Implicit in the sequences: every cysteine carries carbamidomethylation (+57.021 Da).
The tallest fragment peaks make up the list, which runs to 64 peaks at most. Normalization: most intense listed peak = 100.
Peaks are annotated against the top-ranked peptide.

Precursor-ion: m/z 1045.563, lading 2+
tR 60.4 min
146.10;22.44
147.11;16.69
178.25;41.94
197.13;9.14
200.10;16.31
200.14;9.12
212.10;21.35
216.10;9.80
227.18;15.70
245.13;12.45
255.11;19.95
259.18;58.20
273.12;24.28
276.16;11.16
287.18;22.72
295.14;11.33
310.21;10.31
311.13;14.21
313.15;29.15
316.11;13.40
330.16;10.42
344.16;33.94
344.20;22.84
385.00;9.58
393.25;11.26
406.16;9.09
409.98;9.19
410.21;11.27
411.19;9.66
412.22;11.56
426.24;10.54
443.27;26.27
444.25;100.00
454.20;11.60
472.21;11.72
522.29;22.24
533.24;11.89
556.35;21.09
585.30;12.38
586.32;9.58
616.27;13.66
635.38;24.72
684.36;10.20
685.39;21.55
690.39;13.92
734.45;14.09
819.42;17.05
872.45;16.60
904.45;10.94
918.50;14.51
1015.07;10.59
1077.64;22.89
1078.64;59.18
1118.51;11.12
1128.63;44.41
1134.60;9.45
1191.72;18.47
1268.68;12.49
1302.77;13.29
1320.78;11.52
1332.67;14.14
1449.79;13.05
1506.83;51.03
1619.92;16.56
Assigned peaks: 147.11 y1; 245.13 a3; 255.11 b3-H2O; 273.12 b3; 344.16 b4; 393.25 y3; 454.20 b5-H2O; 472.21 b5; 522.29 y4; 585.30 b6; 635.38 y5; 734.45 y6; 1077.64 y9
Leading candidate: GSQAQLGEELPFVVIEFVK
Confidence: 99%
Mods: none
Matched intensity: 19%
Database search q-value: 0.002
Observed mass: 2089.111 Da
Order not fixed by the main ion series: G1-Q3, G7-L10, P11-V13, F17-V18

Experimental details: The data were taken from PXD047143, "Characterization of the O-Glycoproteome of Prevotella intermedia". The analysed material came from Prevotella intermedia ATCC 25611 = DSM 20706. Experimental condition: strain: ATCC 25611. Enzyme: trypsin. Instrument: Orbitrap Fusion Lumos, HCD.